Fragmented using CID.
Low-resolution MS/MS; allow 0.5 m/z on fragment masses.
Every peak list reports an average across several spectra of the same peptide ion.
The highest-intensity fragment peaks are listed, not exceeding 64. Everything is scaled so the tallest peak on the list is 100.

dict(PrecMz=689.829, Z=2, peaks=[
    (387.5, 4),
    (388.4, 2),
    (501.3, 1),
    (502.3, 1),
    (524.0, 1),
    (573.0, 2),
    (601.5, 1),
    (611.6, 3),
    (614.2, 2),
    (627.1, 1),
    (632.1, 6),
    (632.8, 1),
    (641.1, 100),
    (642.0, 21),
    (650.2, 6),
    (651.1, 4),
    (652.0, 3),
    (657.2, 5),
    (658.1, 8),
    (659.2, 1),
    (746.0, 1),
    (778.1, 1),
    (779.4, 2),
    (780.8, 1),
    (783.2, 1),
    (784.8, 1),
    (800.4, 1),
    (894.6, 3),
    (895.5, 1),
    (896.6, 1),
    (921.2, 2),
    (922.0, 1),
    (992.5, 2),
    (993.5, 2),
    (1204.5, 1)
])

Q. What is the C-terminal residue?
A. Arginine, R.

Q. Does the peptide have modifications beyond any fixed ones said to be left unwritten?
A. Yes, this peptide has phosphorylation on S6.

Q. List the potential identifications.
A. SFYGRS[Phospho]VDVIR (95%)

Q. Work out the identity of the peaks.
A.
parent-H3PO4++ 641.1
y3+ 387.5
b8-H3PO4+ 894.6
b5+ 611.6
b8+ 992.5
y9++ 573.0
b7-H3PO4+ 779.4
b8-H3PO4+ isotope 895.5

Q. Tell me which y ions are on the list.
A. y3 and y9.